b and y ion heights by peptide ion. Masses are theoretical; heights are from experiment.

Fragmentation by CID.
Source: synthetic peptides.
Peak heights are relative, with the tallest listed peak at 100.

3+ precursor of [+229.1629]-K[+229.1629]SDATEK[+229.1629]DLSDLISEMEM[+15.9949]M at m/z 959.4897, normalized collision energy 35
1) 297.094 = 5 y2
2) 395.247 = 12 b3²⁺
3) 426.136 = 2 y3
4) 481.290 = 2 b5²⁺
5) 545.811 = 5 b6²⁺
6) 557.177 = 5 y4
7) 587.428 = 4 b1
8) 674.460 = 2 b2
9) 686.219 = 3 y5
10) 724.440 = 13 b7²⁺
11) 773.251 = 12 y6
12) 781.953 = 51 b8²⁺
13) 789.487 = 8 b3
14) 838.495 = 10 b9²⁺
15) 860.524 = 100 b4
16) 882.011 = 10 b10²⁺
17) 886.336 = 6 y7
18) 893.927 = 8 y13²⁺
19) 939.525 = 57 b11²⁺
20) 996.067 = 22 b12²⁺
21) 999.420 = 3 y8
22) 1008.972 = 3 y15²⁺
23) 1044.491 = 4 y16²⁺
24) 1052.609 = 94 b13²⁺
25) 1090.615 = 2 b6
26) 1096.125 = 10 b14²⁺
27) 1114.447 = 1 y9
28) 1145.521 = 3 y18²⁺
29) 1160.646 = 45 b15²⁺
30) 1201.479 = 2 y10
31) 1226.166 = 35 b16²⁺
32) 1290.688 = 56 b17²⁺
33) 1314.563 = 4 y11
34) 1364.205 = 4 b18²⁺
35) 1675.983 = 4 b9
36) 1763.015 = 3 b10

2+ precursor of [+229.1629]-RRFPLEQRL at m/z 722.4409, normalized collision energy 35
1) 386.271 = 2 b1
2) 416.262 = 9 y3
3) 514.814 = 5 b6²⁺
4) 542.372 = 3 b2
5) 578.843 = 3 b7²⁺
6) 656.894 = 100 b8²⁺
7) 689.441 = 2 b3
8) 755.441 = 2 y6
9) 899.578 = 2 b5
10) 902.509 = 4 y7
11) 1028.620 = 10 b6
12) 1058.611 = 3 y8
13) 1156.679 = 1 b7

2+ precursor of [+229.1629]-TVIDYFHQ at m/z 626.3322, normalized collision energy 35
1) 284.135 = 20 y2
2) 331.218 = 2 b1
3) 430.286 = 4 b2
4) 431.204 = 5 y3
5) 461.227 = 1 y7²⁺
6) 543.370 = 5 b3
7) 553.298 = 100 b7²⁺
8) 594.267 = 39 y4
9) 658.397 = 65 b4
10) 709.294 = 3 y5
11) 821.461 = 26 b5
12) 822.378 = 15 y6
13) 921.446 = 2 y7
14) 968.529 = 97 b6
15) 1105.588 = 10 b7

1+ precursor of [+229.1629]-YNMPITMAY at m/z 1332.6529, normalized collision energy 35
1) 393.234 = 3 b1
2) 507.276 = 24 b2
3) 638.317 = 49 b3
4) 695.343 = 5 y6
5) 735.370 = 9 b4
6) 826.384 = 2 y7
7) 848.454 = 37 b5
8) 949.501 = 43 b6
9) 1080.542 = 66 b7
10) 1151.579 = 100 b8

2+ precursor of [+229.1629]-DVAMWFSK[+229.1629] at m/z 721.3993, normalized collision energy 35
1) 345.197 = 73 b1
2) 376.276 = 22 y1
3) 444.266 = 53 b2
4) 463.308 = 53 y2
5) 464.252 = 8 y5²⁺
6) 515.303 = 84 b3
7) 610.376 = 85 y3
8) 646.343 = 89 b4
9) 796.456 = 100 y4
10) 832.422 = 50 b5
11) 927.496 = 59 y5
12) 979.491 = 34 b6
13) 998.533 = 71 y6
14) 1066.523 = 14 b7
15) 1097.602 = 34 y7

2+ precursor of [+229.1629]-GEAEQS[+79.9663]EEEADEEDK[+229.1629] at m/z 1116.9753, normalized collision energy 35
1) 376.276 = 79 y1
2) 416.234 = 21 b2
3) 487.271 = 12 b3
4) 491.303 = 19 y2
5) 532.751 = 3 y7²⁺
6) 597.272 = 1 y8²⁺
7) 616.314 = 40 b4
8) 620.345 = 22 y3
9) 661.794 = 1 y9²⁺
10) 744.373 = 38 b5
11) 745.293 = 17 y10²⁺
12) 749.388 = 100 y4
13) 809.322 = 1 y11²⁺
14) 864.415 = 27 y5
15) 873.843 = 11 y12²⁺
16) 909.362 = 3 y13²⁺
17) 911.371 = 1 b6
18) 935.452 = 58 y6
19) 973.883 = 1 y14²⁺
20) 1040.413 = 7 b7
21) 1064.495 = 48 y7
22) 1169.456 = 13 b8
23) 1193.537 = 34 y8
24) 1298.499 = 22 b9
25) 1322.580 = 40 y9
26) 1369.536 = 13 b10
27) 1484.563 = 46 b11
28) 1489.578 = 9 y10
29) 1613.605 = 6 b12
30) 1742.648 = 10 b13
31) 1817.716 = 6 y13
32) 1857.675 = 26 b14